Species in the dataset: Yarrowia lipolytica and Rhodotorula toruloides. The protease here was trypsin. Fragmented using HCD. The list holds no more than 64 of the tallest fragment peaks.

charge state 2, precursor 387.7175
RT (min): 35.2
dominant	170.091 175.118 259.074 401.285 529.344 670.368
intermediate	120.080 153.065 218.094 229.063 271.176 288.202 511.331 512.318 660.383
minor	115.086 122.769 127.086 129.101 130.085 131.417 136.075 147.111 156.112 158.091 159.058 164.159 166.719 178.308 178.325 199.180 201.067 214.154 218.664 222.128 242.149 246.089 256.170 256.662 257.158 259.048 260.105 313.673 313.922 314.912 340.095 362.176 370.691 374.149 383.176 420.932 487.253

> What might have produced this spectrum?
NMGALLR
Reliability: very strong
Alternative assignments: -

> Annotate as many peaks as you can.
mz,ion
175.12,y1
288.20,y2
401.29,y3
529.34,y5
660.38,y6
246.09,b2
374.15,b4
158.09,y1-NH3
271.18,y2-NH3
512.32,y5-NH3
256.66,y5-NH3^2+
229.06,b2-NH3
218.09,a2
242.15,internal-GAL
260.11,internal-MGA

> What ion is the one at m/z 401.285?
Assignment for m/z 401.285: y3, i.e. the last 3 residues (LLR), charge 1+.

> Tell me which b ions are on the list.
b2 and b4.

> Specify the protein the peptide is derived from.
Elongation factor Tu (FGENESH: predicted gene_8.421, A0A0K3CJK3, Rhodotorula toruloides), residues 339 to 345 (not unique: other genes encoding it, 3).

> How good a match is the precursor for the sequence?
The theoretical m/z is 387.7182, which gives an error of -1.7 ppm.